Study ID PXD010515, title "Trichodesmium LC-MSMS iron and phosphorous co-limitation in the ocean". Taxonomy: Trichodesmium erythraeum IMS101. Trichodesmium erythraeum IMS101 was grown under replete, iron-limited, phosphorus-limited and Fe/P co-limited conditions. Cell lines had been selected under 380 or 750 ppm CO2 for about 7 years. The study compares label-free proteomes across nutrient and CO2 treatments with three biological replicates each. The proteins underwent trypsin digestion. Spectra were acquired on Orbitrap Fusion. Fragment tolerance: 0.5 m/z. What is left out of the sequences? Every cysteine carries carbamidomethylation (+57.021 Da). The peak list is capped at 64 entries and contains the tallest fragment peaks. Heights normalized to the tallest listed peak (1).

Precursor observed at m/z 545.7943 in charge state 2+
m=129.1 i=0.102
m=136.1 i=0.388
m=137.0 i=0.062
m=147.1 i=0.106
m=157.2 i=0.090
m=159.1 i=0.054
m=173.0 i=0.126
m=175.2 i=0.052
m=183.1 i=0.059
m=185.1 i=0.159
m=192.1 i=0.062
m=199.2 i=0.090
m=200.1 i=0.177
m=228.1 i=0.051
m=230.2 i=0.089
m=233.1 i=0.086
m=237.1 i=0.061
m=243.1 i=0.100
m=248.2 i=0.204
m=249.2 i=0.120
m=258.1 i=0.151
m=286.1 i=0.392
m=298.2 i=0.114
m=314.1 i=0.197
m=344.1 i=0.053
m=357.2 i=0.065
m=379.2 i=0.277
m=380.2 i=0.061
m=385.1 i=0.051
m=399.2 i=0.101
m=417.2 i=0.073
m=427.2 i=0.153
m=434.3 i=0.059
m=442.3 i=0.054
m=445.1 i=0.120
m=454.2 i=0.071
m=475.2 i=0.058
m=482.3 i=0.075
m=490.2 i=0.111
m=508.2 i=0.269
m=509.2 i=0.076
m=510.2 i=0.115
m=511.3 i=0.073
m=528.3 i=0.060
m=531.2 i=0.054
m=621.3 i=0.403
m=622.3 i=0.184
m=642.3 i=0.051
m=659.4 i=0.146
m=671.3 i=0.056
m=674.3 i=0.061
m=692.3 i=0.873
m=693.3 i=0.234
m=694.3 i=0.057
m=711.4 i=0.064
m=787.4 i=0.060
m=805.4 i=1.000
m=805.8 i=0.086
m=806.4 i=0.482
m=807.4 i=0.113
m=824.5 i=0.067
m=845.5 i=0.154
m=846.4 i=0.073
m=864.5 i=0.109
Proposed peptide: DGILALEMTK
Estimated confidence: 0.99
Theoretical neutral mass: 1089.5740 Da
Precursor error: +0.0 ppm
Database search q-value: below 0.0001
Protein: 5-methyltetrahydropteroyltriglutamate--homocysteine methyltransferase (metE, Q117R7)
Position in protein: 101-110
Measured neutral mass: 1089.574 Da
Ion assignments: 147.1 y1, 248.2 y2, 379.2 y3, 508.2 y4, 621.3 y5, 692.3 y6, 805.4 y7, 173.0 b2, 286.1 b3, 399.2 b4, 129.1 y1-H2O, 230.2 y2-H2O, 490.2 y4-H2O, 674.3 y6-H2O, 787.4 y7-H2O, 258.1 a3, 442.3 a5, 380.2 y3 M+1, 509.2 y4 M+1, 622.3 y5 M+1, 693.3 y6 M+1